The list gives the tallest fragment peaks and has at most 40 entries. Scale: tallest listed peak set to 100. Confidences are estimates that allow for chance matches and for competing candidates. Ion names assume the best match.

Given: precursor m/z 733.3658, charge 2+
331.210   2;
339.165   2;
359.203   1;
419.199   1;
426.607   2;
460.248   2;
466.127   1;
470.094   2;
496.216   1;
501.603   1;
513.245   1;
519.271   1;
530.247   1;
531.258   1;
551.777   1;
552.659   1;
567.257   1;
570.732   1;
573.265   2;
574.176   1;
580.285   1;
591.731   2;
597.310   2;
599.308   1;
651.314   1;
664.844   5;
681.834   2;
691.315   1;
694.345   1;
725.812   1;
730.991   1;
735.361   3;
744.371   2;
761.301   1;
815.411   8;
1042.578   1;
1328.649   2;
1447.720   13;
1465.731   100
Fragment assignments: 331.210 -> y3 | 460.248 -> y4 | 580.285 -> y5-NH3 | 597.310 -> y5 | 651.314 -> b6 | 664.844 -> y12^2 | 744.371 -> y6 | 815.411 -> y7 | 1328.649 -> y12
Assignment: HSAQNIAFHEVGR (confidence 0.90)
Modified residues: none
Mass error: -3.5 ppm
Matched intensity: 14%
Bond coverage: 6 of 12
From protein: Homoserine O-acetyltransferase (metXA, B8GZZ0)
Observed mass: 1464.717 Da

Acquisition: The origin of the sample is Caulobacter vibrioides NA1000. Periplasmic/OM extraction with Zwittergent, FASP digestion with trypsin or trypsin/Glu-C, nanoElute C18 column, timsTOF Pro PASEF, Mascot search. Sample conditions: strain: NA1000; medium: PYE. The proteins were cleaved with trypsin. What were the spectra measured on? timsTOF Pro.